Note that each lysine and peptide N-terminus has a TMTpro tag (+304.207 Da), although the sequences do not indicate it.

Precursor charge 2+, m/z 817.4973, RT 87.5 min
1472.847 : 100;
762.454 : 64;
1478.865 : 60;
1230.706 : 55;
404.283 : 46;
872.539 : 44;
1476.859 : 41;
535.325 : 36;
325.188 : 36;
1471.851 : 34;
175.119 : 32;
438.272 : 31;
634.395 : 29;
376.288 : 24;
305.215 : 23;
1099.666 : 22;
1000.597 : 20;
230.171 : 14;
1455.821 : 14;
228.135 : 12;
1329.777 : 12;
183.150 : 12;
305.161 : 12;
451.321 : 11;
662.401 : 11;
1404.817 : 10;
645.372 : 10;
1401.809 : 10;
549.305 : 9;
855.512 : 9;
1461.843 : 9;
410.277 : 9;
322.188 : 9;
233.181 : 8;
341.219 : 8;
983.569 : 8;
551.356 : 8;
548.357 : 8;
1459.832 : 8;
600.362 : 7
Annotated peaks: y1 +R 175.119, y2 +F 322.188, y4 +LI 548.357, y5 +N 662.401, y7 +PI 872.539, y8 +Q 1000.597, y9 +V 1099.666, y10 +M 1230.706, b1 +V 404.283, b2 +M 535.325, b3 +V 634.395, b4 +Q 762.454, y2-17 305.161, y5-17 645.372, y7-17 855.512, y8-17 983.569, a1 376.288, internal VQ 228.135, internal VQP 325.188, internal INL 341.219, internal VQPI 438.272, internal PINLI 551.356, whole tag 305.215
Peptide call: VMVQPINLIFR
Estimated confidence: near certain
Could also be: none
Modifications: only the fixed ones; Elemental formula: C70[13C]7H129N17[15N]2O17S; Monoisotopic mass: 1632.9710 Da; Error: +5.5 ppm; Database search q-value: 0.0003; Source protein: Small nuclear ribonucleoprotein E (Snrpe, P62305); Location: 13-23; Measured neutral mass: 1632.980 Da

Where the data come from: Organism of origin: Mus musculus. Proteolytic enzyme: trypsin. MS2 spectra: HCD, acquired on Orbitrap Exploris 480.